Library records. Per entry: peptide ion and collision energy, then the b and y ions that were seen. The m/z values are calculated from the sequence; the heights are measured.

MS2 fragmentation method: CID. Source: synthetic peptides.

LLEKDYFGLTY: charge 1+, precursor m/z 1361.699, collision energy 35
(1079.58,100%) b9
(1180.62,82%) b10
(909.47,39%) b7
(762.40,20%) b6
(966.49,17%) b8
(1006.49,13%) y8
(1135.53,12%) y9
(599.34,11%) b5
(484.31,3%) b4
(763.37,3%) y6
(1248.61,2%) y10
(453.23,1%) y4
(878.39,1%) y7
(600.30,1%) y5
(396.21,1%) y3

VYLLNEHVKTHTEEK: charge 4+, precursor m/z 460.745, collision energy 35
(488.92,100%) y12+++
(489.31,100%) b4
(263.14,69%) b2
(676.33,47%) y11++
(732.88,38%) y12++
(451.22,31%) y11+++
(276.16,12%) y2
(376.22,10%) b3
(565.29,7%) b14+++
(554.79,6%) y9++
(619.31,5%) y10++
(486.26,4%) y8++
(445.58,4%) b11+++
(667.86,4%) b11++
(789.42,4%) y13++
(370.20,3%) y9+++
(405.20,2%) y3
(643.30,2%) y5
(413.21,2%) y10+++
(147.11,2%) y1
(372.68,2%) y6++
(506.25,2%) y4
(603.35,2%) b5
(484.76,1%) b8++
(599.33,1%) b10++
(744.35,1%) y6
(548.81,1%) b9++
(399.89,1%) b10+++
(322.16,1%) y5++
(366.21,1%) b9+++
(215.11,1%) y5+++
(479.26,1%) b12+++
(253.63,1%) y4++
(435.23,1%) b7++
(869.45,1%) b7
(872.45,1%) y7
(971.52,1%) y8
(291.49,1%) y7+++
(782.91,1%) b13++
(718.39,1%) b12++
(968.52,1%) b8
(203.10,1%) y3++

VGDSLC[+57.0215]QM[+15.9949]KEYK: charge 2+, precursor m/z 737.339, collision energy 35
(601.78,100%) y9++
(310.18,44%) y2
(1002.44,42%) y7
(1164.50,41%) b10
(659.29,27%) y10++
(687.81,23%) y11++
(1327.57,20%) b11
(714.35,15%) y5
(842.41,14%) y6
(567.31,11%) y4
(1035.46,10%) b9
(439.22,10%) y3
(632.27,8%) b6
(1115.52,8%) y8
(558.26,6%) y8++
(472.24,6%) b5
(501.72,5%) y7++
(760.33,5%) b7
(664.29,4%) b11++
(272.12,4%) b3
(582.75,4%) b10++
(359.16,4%) b4
(907.36,3%) b8
(1202.55,3%) y9
(1317.58,1%) y10
(518.23,1%) b9++
(1374.60,1%) y11

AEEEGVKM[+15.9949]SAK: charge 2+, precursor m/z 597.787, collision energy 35
(580.31,100%) y5
(497.75,58%) y9++
(489.22,42%) b9++
(736.40,37%) y7
(562.27,20%) y10++
(865.44,15%) y8
(459.17,15%) b4
(516.19,14%) b5
(615.26,13%) b6
(452.22,12%) y4
(994.49,12%) y9
(1048.46,11%) b10
(201.09,9%) b2
(330.13,6%) b3
(977.42,6%) b9
(433.23,6%) y8++
(524.73,6%) b10++
(372.18,5%) b7++
(679.38,3%) y6
(305.18,3%) y3
(340.19,2%) y6++
(890.39,2%) b8
(743.36,2%) b7
(445.70,1%) b8++
(218.15,1%) y2

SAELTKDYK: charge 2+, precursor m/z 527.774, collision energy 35
(745.37,100%) b7
(310.18,66%) y2
(448.74,9%) y7++
(654.35,9%) y5
(767.43,7%) y6
(484.26,6%) y8++
(896.47,5%) y7
(288.12,5%) b3
(908.44,3%) b8
(425.20,3%) y3
(502.25,3%) b5
(553.30,3%) y4
(630.35,2%) b6
(159.08,2%) b2
(454.72,2%) b8++
(401.20,1%) b4
(373.19,1%) b7++
(327.68,1%) y5++
(384.22,1%) y6++
(277.15,1%) y4++
(967.51,1%) y8

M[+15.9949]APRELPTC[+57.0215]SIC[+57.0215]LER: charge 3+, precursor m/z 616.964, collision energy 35
(577.28,100%) y4
(815.91,93%) y13++
(714.36,88%) b6
(568.27,61%) y9++
(777.39,58%) y6
(690.36,34%) y5
(536.75,29%) b9++
(636.81,24%) b11++
(837.89,22%) b14++
(456.73,21%) b8++
(716.82,21%) b12++
(937.42,20%) y7
(469.22,19%) y7++
(417.25,18%) y3
(912.46,16%) b8
(601.28,15%) b5
(357.68,14%) b6++
(1135.52,13%) y9
(304.16,10%) y2
(406.21,9%) b7++
(219.08,9%) b2
(1038.47,7%) y8
(389.20,5%) y6++
(345.68,5%) y5++
(1159.52,4%) b10
(851.42,4%) y14++
(289.14,4%) y4++
(1072.49,4%) b9
(472.23,3%) b4
(1272.61,3%) b11
(767.38,2%) y12++
(811.41,2%) b7
(689.33,2%) y11++
(624.81,1%) y10++
(175.12,1%) y1
(301.14,1%) b5++
(316.13,1%) b3
(209.13,1%) y3++
(1432.64,1%) b12

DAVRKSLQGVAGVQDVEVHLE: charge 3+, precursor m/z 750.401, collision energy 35
(926.50,100%) b18++
(876.97,77%) b17++
(1124.56,74%) y10
(1125.64,65%) b11
(968.47,64%) y8
(840.41,62%) y7
(840.43,62%) y16++
(705.40,56%) b14++
(995.03,51%) b19++
(1195.60,50%) y11
(641.37,49%) b13++
(676.35,47%) y13++
(563.32,46%) b11++
(725.38,45%) y6
(527.80,37%) b10++
(626.31,36%) y5
(591.83,34%) b12++
(497.27,31%) y4
(1051.57,31%) b20++
(762.91,29%) b15++
(812.44,28%) b16++
(398.20,27%) y3
(898.51,26%) b8
(1054.60,24%) b10
(1067.54,22%) y9
(1067.58,22%) y20++
(657.37,18%) b6
(442.24,17%) b4
(770.45,16%) b7
(955.53,16%) b9
(647.84,13%) y12++
(570.34,13%) b5
(449.76,12%) b8++
(598.30,11%) y11++
(261.14,9%) y2
(982.53,8%) y18++
(484.74,7%) y8++
(904.48,7%) y17++
(1351.69,7%) y13
(1281.73,6%) b13
(1182.66,6%) b12
(478.27,5%) b9++
(286.14,5%) b3
(534.27,5%) y9++
(1294.66,3%) y12
(363.20,2%) y6++
(329.19,2%) b6++
(1032.07,2%) y19++
(313.66,2%) y5++
(385.73,1%) b7++
(249.14,1%) y4++

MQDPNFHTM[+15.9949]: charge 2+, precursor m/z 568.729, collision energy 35
(877.35,100%) y7
(762.32,65%) y6
(375.13,40%) b3
(260.11,31%) b2
(551.23,25%) y4
(503.21,12%) y8++
(971.40,8%) b8
(404.16,8%) y3
(166.05,8%) y1
(733.30,5%) b6
(870.36,5%) b7
(1005.41,3%) y8
(267.10,3%) y2
(486.21,3%) b8++
(472.19,3%) b4
(439.18,2%) y7++
(665.27,2%) y5
(586.23,1%) b5
(381.67,1%) y6++
(276.12,1%) y4++

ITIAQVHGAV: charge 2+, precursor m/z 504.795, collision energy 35
(794.45,100%) y8
(681.37,56%) y7
(482.27,42%) y5
(397.73,41%) y8++
(610.33,39%) y6
(446.26,35%) b9++
(215.14,27%) b2
(891.50,15%) b9
(399.26,14%) b4
(383.20,14%) y4
(895.50,14%) y9
(448.25,14%) y9++
(410.74,9%) b8++
(763.45,6%) b7
(626.39,6%) b6
(527.32,4%) b5
(328.22,2%) b3
(382.23,2%) b7++
(341.19,2%) y7++
(305.67,2%) y6++
(820.47,2%) b8
(246.14,1%) y3
(189.12,1%) y2

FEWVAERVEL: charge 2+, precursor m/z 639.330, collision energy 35
(573.78,100%) b9++
(716.39,44%) y6
(1017.52,36%) b8
(1001.54,27%) y8
(562.27,24%) b4
(463.20,23%) b3
(815.46,20%) y7
(277.12,18%) b2
(516.31,17%) y4
(501.27,16%) y8++
(509.26,13%) b8++
(645.36,12%) y5
(762.35,9%) b6
(565.80,8%) y9++
(918.45,8%) b7
(1146.56,7%) b9
(459.73,6%) b7++
(261.14,5%) y2
(360.21,3%) y3
(408.23,1%) y7++
(633.30,1%) b5
(1130.58,1%) y9
(323.18,1%) y5++

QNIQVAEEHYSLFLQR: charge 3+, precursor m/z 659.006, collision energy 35
(696.85,100%) y11++
(746.38,55%) y12++
(810.41,38%) y13++
(866.95,34%) y14++
(763.45,22%) y6
(596.81,21%) y9++
(926.51,17%) y7
(563.33,13%) y4
(532.29,12%) y8++
(676.41,7%) y5
(650.30,6%) b11++
(416.26,6%) y3
(923.98,4%) y15++
(356.19,3%) b3
(606.79,3%) b10++
(303.18,2%) y2
(243.11,2%) b2
(583.32,2%) b5
(525.25,2%) b9++
(484.25,2%) b4
(1063.57,1%) y8
(783.40,1%) b7
(282.17,1%) y4++
(836.92,1%) b14++
(706.84,1%) b12++
(780.38,1%) b13++
(900.95,1%) b15++
(463.76,1%) y7++
(661.33,1%) y10++
(912.44,1%) b8
(1192.61,1%) y9
(382.23,1%) y6++
(1321.65,1%) y10
(1392.69,1%) y11
(1049.50,1%) b9
(1412.68,1%) b12
(1559.75,1%) b13
(1299.60,1%) b11
(1491.76,1%) y12

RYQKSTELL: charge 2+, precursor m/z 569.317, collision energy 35
(503.77,100%) b8++
(448.23,76%) b3
(576.33,39%) b4
(893.45,33%) b7
(447.23,15%) b7++
(245.19,15%) y2
(764.40,13%) b6
(663.36,12%) b5
(690.40,9%) y6
(320.17,8%) b2
(374.23,7%) y3
(409.73,4%) y7++
(382.71,3%) b6++
(818.46,3%) y7
(1006.53,2%) b8
(981.53,2%) y8
(475.28,2%) y4
(332.18,1%) b5++
(288.67,1%) b4++
(562.31,1%) y5